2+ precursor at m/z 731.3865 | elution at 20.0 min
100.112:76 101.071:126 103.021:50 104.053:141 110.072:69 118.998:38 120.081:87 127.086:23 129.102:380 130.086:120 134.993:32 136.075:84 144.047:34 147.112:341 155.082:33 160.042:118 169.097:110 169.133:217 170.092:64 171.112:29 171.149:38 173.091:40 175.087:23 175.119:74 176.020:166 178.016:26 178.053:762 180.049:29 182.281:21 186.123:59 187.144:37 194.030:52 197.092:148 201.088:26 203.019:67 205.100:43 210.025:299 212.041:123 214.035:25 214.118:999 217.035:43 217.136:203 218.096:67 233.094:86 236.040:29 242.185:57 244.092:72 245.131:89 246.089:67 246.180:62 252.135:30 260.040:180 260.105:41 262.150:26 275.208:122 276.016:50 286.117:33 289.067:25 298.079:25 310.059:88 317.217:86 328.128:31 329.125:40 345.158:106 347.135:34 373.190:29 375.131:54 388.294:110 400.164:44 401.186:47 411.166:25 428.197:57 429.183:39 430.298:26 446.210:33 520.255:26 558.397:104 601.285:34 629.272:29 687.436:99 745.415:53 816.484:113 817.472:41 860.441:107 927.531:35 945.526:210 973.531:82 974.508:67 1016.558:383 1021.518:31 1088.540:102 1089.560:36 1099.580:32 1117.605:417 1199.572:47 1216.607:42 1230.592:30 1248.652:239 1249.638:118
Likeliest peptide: VNMTAEEEGLLKK
Reliability: 0.99
Other candidates: n/a
Precursor error: +2.7 ppm
Explained intensity: 48%
Cleavages seen: 10 of 12
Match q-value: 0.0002
Protein match: L-lactate dehydrogenase C chain (Ldhc, P00342)
Protein's organism: Mus musculus
Observed mass: 1460.758 Da
Order taken from the database: V1-N2, G9-L10
Ion assignments: 104.05: imm M, 129.10: y_1-H2O, 130.09: y_1-NH3, 147.11: y_1, 155.08: TA-H2O internal, 171.11: GL internal, 173.09: TA internal, 186.12: a_2, 197.09: b_2-NH3, 201.09: AE internal, 205.10: MT-CO internal, 214.12: b_2, 218.10: NM-CO internal, 233.09: MT internal, 242.19: LK internal, 246.09: NM internal, 275.21: y_2, 328.13: b_3-NH3, 329.13: NMT-H2O internal, 345.16: b_3, 347.14: NMT internal, 388.29: y_3, 428.20: b_4-H2O, 429.18: b_4-NH3, 446.21: b_4, 558.40: y_5, 687.44: y_6, 816.48: y_7, 945.53: y_8, 1016.56: y_9, 1117.61: y_10, 1248.65: y_11

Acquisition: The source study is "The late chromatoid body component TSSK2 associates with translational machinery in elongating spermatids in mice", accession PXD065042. The sample originates from Mus musculus. The study asks what the late chromatoid body does in elongating mouse spermatids, by identifying proteins that interact with its marker kinase TSSK2. TSSK2 complexes were immunoprecipitated from adult mouse testis lysate in two replicates and compared with a control mouse IgG immunoprecipitation by LC-MS/MS. Experimental condition: strain: C57BL/6; material: testis lysate; treatment: anti-TSSK2 immunoprecipitation; extract: co-immunoprecipitation on Protein G beads. Digestion protease: trypsin. The instrument in this experiment was Q Exactive HF; ions were fragmented by HCD.